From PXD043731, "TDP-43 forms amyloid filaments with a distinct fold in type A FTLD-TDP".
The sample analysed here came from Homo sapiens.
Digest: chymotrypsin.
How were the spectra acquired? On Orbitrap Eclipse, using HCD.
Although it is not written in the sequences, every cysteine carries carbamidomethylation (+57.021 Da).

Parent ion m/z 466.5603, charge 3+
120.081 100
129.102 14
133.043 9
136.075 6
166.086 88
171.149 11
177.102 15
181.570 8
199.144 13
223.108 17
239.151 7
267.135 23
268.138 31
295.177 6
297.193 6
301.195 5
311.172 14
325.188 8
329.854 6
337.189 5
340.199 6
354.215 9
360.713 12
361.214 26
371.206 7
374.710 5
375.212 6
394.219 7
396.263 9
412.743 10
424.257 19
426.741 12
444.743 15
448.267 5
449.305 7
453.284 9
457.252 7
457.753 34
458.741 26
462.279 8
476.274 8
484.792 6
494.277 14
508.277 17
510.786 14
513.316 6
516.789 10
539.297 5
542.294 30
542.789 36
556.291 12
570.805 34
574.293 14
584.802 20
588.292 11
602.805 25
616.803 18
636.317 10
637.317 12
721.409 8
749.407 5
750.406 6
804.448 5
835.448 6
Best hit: VRDM[Oxidation]IREVCGF
Confidence in the match: very strong, 99%
Share of listed intensity explained: 33%; Observed mass: 1396.659 Da
Ions assigned:
- y1, 166.086
- y2, 223.108
- b3, 371.206
- b6 2+, 394.219
- b7 2+, 458.741
- b8 2+, 508.277
- b9 2+, 588.292
- b10 2+, 616.803
- b2-NH3, 239.151
- b2-NH3 2+, 120.081
- b3-H2O 2+, 177.102
- Imm-C(cam), 133.043